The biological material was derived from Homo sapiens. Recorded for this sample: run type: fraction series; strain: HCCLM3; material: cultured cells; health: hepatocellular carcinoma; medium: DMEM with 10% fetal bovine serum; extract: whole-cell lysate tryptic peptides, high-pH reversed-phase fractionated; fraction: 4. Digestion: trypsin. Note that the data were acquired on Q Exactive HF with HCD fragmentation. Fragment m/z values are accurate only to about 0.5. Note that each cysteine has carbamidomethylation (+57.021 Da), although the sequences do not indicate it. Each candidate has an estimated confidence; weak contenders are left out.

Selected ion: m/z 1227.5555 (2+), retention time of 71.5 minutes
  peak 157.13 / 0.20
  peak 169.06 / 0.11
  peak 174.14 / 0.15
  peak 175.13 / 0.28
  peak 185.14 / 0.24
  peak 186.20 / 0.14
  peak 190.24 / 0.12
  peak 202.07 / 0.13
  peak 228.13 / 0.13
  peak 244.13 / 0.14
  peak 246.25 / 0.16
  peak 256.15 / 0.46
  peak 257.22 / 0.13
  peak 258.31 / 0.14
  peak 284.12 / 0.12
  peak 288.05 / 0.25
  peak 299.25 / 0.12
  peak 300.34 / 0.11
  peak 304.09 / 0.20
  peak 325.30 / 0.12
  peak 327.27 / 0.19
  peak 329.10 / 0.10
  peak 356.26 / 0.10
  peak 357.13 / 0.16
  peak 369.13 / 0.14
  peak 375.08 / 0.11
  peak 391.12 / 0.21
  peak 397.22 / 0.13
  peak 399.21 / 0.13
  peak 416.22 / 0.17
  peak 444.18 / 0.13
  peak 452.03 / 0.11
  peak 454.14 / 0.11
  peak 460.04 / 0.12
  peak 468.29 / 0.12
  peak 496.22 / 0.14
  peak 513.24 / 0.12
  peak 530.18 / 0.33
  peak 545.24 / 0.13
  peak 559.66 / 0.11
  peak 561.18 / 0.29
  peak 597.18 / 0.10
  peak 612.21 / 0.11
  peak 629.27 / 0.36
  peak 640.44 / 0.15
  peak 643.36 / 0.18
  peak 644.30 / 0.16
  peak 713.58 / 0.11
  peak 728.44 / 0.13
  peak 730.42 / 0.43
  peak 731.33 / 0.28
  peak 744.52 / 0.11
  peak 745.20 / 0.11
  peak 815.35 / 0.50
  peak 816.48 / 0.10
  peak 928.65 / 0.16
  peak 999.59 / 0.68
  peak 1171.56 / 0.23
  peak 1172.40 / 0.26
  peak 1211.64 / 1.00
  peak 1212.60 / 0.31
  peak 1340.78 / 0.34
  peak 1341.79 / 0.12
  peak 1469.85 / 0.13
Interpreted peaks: 175.13 y1 +R, 416.22 y3 +QL, 530.18 y4 +N, 629.27 y5 +V, 728.44 y6 +V, 815.35 y7 +S, 928.65 y8 +L, 999.59 y9 +A, 1211.64 y11 +PD, 1340.78 y12 +E, 1469.85 y13 +E, 174.14 b1 +(ac)-M, 375.08 b3 +NS, 157.13 y1-H2O, 399.21 y3-NH3, 513.24 y4-NH3, 612.21 y5-NH3, 357.13 b3-H2O, 444.18 b4-H2O, 545.24 b5-H2O, 288.05 b2 or y2, 816.48 y7 13C, 1212.60 y11 13C, 1341.79 y12 13C
ID: (ac)-MNSSTSTM(ox)SEEPDALSVVNQLR [70%]; alternatively (ac)-M(ox)NSSTSTMSEEPDALSVVNQLR [30%]
Protein's organism: Homo sapiens
Precursor neutral mass: 2453.096 Da